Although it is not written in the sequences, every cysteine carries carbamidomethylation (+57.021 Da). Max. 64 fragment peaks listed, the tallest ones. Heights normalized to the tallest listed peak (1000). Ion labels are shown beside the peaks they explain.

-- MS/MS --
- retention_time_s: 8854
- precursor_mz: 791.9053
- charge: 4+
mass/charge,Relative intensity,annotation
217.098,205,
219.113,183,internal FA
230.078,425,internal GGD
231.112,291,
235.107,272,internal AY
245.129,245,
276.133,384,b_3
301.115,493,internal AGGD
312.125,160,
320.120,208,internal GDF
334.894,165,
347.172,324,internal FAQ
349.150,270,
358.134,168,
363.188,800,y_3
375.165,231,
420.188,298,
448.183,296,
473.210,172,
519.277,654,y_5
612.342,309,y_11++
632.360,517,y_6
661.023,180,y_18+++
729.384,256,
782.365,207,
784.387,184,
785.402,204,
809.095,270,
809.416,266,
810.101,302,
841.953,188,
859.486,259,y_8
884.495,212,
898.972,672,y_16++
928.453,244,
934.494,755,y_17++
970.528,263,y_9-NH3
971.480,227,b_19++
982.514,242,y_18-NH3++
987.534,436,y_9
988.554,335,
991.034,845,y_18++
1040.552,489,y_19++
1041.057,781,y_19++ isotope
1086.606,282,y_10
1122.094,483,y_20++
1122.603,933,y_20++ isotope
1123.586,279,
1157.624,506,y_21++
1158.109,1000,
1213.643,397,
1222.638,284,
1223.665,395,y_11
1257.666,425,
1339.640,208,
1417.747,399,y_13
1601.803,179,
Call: FGAGGDFAQAYVIAHEIGHHVQNLLGVSEK - 0.99
Mods: none; Chemical formula: C143H214N40O42; Calculated monoisotopic mass: 3163.5839 Da; Precursor error: +2.6 ppm; Explained intensity: 62%; Cleavages seen: 15 of 29; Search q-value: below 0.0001; Protein: Metalloprotease (Rmet_3453, Q1LHQ1); Location: 160-189; Protein's organism: Cupriavidus metallidurans; Precursor neutral mass: 3163.592 Da

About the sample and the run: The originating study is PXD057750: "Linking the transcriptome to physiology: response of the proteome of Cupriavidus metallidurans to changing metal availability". Sample origin: Cupriavidus metallidurans CH34. The sample: medium: Tris-buffered mineral salt medium with sodium gluconate. enzyme=trypsin. Mass spectrometer: Orbitrap Exploris 480. Fragmentation method: HCD.